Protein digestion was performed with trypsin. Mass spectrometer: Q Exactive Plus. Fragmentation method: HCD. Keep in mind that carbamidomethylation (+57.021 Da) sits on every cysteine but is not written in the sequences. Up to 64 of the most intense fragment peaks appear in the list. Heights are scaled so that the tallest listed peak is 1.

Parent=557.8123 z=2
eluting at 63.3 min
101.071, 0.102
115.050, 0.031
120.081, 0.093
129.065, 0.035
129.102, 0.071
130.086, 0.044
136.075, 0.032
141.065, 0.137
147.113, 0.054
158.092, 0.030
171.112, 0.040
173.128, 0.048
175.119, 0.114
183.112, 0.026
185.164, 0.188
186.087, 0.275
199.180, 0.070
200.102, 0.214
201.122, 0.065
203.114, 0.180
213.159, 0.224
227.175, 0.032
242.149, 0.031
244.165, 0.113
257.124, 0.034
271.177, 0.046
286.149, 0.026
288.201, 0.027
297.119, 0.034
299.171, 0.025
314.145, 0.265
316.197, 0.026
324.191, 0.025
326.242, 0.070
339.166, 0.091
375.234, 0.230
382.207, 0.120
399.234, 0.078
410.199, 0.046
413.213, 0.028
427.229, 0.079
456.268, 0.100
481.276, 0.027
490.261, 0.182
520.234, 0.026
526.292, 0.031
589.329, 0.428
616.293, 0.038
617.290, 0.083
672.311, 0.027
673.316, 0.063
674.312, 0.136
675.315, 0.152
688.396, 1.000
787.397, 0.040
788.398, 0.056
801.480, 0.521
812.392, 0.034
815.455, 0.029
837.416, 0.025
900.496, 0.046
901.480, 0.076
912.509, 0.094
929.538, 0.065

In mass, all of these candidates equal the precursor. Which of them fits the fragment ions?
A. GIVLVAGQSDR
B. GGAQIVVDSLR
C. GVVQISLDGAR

Candidate B.

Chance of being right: 99%
Annotation: 175.119 (y1) | 288.201 (y2) | 375.234 (y3) | 490.261 (y4) | 589.329 (y5) | 688.396 (y6) | 801.480 (y7) | 929.538 (y8) | 115.050 (b2) | 186.087 (b3) | 314.145 (b4) | 427.229 (b5) | 526.292 (b6) | 271.177 (y2-NH3) | 912.509 (y8-NH3) | 456.268 (y8-H2O 2+) | 297.119 (b4-NH3) | 410.199 (b5-NH3) | 158.092 (a3) | 286.149 (a4) | 399.234 (a5) | 129.065 (int GA) | 173.128 (int SL-CO) | 183.112 (int SL-H2O) | 185.164 (int IV-CO) | 200.102 (int AQ) | 201.122 (int SL) | 213.159 (int IV) | 242.149 (int QI) | 257.124 (int GAQ) | 101.071 (imm Q)